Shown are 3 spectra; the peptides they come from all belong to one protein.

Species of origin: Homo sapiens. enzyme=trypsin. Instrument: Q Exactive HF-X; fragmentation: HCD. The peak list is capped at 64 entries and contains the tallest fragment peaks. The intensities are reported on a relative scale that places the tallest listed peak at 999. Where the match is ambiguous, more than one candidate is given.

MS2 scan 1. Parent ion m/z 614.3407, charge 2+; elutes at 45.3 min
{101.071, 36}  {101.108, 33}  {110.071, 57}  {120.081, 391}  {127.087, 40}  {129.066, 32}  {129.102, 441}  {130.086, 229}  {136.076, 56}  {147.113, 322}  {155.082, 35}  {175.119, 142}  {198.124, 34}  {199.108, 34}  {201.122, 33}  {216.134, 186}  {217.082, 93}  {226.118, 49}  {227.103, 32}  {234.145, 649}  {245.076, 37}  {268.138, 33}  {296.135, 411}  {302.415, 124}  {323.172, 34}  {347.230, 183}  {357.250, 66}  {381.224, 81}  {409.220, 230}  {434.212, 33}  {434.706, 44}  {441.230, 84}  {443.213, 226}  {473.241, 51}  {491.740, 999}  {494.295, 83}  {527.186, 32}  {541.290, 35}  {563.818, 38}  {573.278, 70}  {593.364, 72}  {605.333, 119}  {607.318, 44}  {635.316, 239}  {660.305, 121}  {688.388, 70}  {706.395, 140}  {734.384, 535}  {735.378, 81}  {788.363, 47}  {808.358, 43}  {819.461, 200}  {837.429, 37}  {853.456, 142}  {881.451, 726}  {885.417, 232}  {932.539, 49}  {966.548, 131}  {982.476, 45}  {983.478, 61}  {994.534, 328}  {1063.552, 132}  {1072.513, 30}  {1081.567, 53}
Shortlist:
  TH[Carbamidomethyl]LPEVFLSK (90%)
Peak assignments: imm. K = 101.108, imm. H = 110.071, imm. F = 120.081, y1-H2O = 129.102, y1-NH3 = 130.086, y1 = 147.113, PE-CO internal = 199.108, LS internal = 201.122, y2-H2O = 216.134, PE internal = 227.103, y2 = 234.145, a2 = 268.138, b2 = 296.135, y3 = 347.230, a3 = 381.224, b3 = 409.220, b7^2 = 441.230, PEVF internal = 473.241, y4 = 494.295, b9^2 = 541.290, y9^2 = 563.818, y5 = 593.364, precursor-H2O^2 = 605.333, a5 = 607.318, b5 = 635.316, b6 = 734.384, y7 = 819.461, a7 = 853.456, b7 = 881.451, y8 = 932.539, b8 = 994.534, b9-H2O = 1063.552, b9 = 1081.567

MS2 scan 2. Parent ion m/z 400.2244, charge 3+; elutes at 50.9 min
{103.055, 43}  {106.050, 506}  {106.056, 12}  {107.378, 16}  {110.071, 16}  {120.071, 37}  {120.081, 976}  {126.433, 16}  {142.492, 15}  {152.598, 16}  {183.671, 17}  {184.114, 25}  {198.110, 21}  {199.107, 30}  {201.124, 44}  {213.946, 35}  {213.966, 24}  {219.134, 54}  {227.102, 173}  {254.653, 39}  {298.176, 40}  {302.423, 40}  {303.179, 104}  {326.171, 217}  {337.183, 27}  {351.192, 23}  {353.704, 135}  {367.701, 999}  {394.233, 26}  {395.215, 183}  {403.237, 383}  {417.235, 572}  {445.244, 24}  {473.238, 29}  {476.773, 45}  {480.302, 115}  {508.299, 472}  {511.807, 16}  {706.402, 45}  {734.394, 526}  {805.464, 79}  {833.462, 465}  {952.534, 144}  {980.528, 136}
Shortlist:
  RTHLPEVFLS (99%)
Peak assignments: y1 = 106.050, imm. H = 110.071, imm. F = 120.081, b3^2 = 198.110, PE-CO internal = 199.107, y2-H2O = 201.124, y2 = 219.134, PE internal = 227.102, b4^2 = 254.653, b5^2 = 303.179, PEV internal = 326.171, b6^2 = 367.701, b3 = 395.215, b7^2 = 417.235, PEVF internal = 473.238, a4 = 480.302, b4 = 508.299, a6 = 706.402, b6 = 734.394, a7 = 805.464, b7 = 833.462, a8 = 952.534, b8 = 980.528

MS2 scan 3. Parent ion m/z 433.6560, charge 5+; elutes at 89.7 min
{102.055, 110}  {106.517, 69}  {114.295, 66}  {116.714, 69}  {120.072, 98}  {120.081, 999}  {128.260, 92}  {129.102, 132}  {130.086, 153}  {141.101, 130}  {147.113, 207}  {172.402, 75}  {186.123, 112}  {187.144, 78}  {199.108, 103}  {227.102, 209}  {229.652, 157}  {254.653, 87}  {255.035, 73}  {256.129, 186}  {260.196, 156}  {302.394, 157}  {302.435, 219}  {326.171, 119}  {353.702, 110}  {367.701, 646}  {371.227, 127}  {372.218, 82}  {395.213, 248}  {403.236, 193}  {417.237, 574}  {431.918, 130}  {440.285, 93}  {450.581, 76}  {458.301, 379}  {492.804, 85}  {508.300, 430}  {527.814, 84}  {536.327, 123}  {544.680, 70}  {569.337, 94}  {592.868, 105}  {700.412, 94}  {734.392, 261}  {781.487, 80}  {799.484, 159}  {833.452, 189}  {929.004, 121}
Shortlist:
  RTHLPEVFLSK[Carbamidomethyl]VLEPTLK (90%)
Peak assignments: imm. E = 102.055, imm. F = 120.081, y1-H2O = 129.102, y1-NH3 = 130.086, y1 = 147.113, PT internal = 199.108, PE internal = 227.102, y4^2 = 229.652, b4^2 = 254.653, y2 = 260.196, PEV internal = 326.171, b6^2 = 367.701, b3 = 395.213, b7^2 = 417.237, y4-H2O = 440.285, y4 = 458.301, y8^2 = 492.804, b4 = 508.300, y9-NH3^2 = 527.814, y9^2 = 536.327, y5-H2O = 569.337, y10^2 = 592.868, y6 = 700.412, b6 = 734.392, y7-H2O = 781.487, y7 = 799.484, b7 = 833.452

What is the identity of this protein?
Vitamin D-binding protein (GC, P02774).

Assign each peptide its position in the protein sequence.
RTHLPEVFLS (353-362), RTHLPEVFLSKVLEPTLK (353-370), THLPEVFLSK (354-363).

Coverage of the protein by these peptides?
The peptides include 18 of the 474 residues of the protein (4%).